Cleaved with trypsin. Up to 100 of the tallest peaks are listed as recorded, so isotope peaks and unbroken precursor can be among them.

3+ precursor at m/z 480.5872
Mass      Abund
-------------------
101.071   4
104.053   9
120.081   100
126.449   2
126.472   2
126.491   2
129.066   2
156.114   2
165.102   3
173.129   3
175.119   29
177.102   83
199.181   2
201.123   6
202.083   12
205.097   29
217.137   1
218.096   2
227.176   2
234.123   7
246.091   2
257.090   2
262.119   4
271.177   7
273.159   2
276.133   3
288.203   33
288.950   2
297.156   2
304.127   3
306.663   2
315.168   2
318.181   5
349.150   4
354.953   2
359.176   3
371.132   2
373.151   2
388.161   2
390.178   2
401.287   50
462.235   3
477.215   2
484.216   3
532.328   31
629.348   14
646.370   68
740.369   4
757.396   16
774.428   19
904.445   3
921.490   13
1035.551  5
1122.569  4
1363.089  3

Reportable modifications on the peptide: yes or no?
Nope.

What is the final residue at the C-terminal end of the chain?
That is arginine (R).

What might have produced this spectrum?
1. GFLSNFQNMIIR, 99%

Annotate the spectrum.
- 175.119: y1+ +R
- 288.203: y2+ +I
- 401.287: y3+ +I
- 532.328: y4+ +M
- 646.370: y5+ +N
- 774.428: y6+ +Q
- 921.490: y7+ +F
- 1122.569: y9+ +SN
- 205.097: b2+ +GF
- 318.181: b3+ +L
- 271.177: y2-NH3+
- 629.348: y5-NH3+
- 757.396: y6-NH3+
- 177.102: a2+
- 173.129: int(LS-CO)
- 199.181: int(II-CO)
- 201.123: int(LS)
- 202.083: int(SN)
- 218.096: int(NM-CO)
- 227.176: int(II)
- 234.123: int(NF-CO)
- 246.091: int(NM)
- 262.119: int(NF)
- 276.133: int(FQ)
- 297.156: int(LSN-H2O)
- 315.168: int(LSN)
- 349.150: int(SNF)
- 359.176: int(NMI)
- 390.178: int(NFQ)
- 462.235: int(FLSN)
- 101.071: Q immonium
- 104.053: M immonium
- 120.081: F immonium

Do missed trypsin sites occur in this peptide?
Missed cleavages: none.